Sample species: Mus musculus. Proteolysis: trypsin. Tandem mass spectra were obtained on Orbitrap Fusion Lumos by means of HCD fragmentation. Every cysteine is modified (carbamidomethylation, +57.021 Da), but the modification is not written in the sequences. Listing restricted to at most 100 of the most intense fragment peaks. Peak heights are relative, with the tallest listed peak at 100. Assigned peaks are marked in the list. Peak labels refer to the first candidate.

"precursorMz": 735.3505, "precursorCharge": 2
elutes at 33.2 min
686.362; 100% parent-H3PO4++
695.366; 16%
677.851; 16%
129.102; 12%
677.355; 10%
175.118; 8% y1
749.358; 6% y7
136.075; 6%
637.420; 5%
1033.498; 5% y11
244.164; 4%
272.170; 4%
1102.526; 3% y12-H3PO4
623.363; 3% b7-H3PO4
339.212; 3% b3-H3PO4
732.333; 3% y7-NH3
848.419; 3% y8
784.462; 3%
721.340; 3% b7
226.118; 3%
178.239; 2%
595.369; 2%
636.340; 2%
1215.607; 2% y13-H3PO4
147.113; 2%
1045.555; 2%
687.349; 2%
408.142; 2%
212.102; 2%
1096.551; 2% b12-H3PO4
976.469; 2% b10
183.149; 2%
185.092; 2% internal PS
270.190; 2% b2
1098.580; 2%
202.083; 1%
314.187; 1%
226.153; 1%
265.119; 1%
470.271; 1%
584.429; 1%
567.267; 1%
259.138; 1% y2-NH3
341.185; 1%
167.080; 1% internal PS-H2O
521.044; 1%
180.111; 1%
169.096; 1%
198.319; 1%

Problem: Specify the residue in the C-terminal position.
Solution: Arginine [R].

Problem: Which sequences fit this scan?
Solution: RLS[Phospho]GGAVPSASMTR (very high)

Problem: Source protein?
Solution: Protein NDRG4 (Ndrg4, Q8BTG7), residues 296 to 309.

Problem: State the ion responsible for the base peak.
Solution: The ion observed at m/z 686.362 is parent-H3PO4++. It represents the whole peptide after loss of phosphoric acid.

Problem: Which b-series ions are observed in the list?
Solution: b2, b7 and b10.

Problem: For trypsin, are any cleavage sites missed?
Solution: Yes: after R1 (1 in all).